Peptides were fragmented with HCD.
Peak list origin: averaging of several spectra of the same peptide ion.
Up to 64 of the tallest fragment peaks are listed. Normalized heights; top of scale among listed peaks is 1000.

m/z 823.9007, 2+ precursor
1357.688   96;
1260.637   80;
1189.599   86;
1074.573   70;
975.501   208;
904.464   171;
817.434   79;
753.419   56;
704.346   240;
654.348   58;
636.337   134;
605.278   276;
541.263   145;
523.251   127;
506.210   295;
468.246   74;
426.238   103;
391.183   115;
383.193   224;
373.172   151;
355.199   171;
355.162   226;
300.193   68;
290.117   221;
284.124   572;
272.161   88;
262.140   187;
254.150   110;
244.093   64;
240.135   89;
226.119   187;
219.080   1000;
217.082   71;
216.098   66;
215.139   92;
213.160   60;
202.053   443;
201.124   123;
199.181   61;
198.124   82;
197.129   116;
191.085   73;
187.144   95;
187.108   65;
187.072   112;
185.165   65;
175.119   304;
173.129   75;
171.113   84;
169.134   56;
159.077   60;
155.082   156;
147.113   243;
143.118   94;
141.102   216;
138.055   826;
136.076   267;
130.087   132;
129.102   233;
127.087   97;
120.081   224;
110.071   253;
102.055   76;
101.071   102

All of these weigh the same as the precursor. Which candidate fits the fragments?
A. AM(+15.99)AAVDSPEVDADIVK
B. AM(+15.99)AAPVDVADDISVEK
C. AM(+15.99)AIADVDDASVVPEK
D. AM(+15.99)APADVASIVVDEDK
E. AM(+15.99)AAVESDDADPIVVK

Which one? D, AM(+15.99)APADVASIVVDEDK. The b and y ion matches total 4 for A, 6 for B, 4 for C, 15 for D and 4 for E.

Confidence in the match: near certain, 99%
Peak identities: imm(E) (102.055) | y1-18 (129.102) | y1-17 (130.087) | y1 (147.113) | b2-64 (155.082) | a2 (191.085) | b2 (219.080) | b3-64 (226.119) | internal-APA (240.135) | internal-ASI-18 (254.150) | y2 (262.140) | internal-ASI (272.161) | internal-PAD (284.124) | b3 (290.117) | internal-SIV (300.193) | internal-APAD (355.162) | y3-18 (373.172) | internal-PADV (383.193) | y3 (391.183) | y4 (506.210) | internal-PADVAS (541.263) | y5 (605.278) | y6 (704.346) | y7 (817.434) | y8 (904.464) | y9 (975.501) | y10 (1074.573) | y11 (1189.599) | y12 (1260.637) | y13 (1357.688)